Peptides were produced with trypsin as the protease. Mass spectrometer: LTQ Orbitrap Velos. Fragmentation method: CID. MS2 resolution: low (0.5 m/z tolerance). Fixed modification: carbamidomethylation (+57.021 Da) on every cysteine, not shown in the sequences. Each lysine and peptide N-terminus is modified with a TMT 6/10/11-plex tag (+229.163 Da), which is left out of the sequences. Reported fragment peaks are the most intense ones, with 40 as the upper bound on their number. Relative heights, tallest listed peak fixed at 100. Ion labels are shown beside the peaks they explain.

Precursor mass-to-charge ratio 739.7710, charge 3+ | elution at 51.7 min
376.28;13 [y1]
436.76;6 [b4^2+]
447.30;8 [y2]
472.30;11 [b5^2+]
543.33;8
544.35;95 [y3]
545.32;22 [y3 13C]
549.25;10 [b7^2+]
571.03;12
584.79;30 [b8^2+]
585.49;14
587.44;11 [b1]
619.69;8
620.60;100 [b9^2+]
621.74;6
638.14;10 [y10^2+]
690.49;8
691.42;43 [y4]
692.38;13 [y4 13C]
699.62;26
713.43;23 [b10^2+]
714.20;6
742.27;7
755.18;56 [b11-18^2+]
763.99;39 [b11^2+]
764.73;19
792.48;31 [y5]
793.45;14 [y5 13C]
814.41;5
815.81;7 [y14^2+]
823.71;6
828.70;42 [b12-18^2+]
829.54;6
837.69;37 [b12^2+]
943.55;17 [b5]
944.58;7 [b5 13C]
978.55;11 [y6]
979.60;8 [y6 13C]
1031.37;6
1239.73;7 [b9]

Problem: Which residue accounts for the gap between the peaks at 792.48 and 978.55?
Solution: The spacing of 186.07 matches tryptophan (W), whose residue mass is 186.08.

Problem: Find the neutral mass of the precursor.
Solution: Computed: 2216.291 Da. Method: (m/z − 1.00728) × 3.

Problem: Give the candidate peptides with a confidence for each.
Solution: KPSTAPGAAWTFPAK
Estimated confidence: high
Other contenders: n/a

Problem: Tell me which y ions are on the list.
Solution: y1, y2, y3, y4, y5, y6, y10 and y14.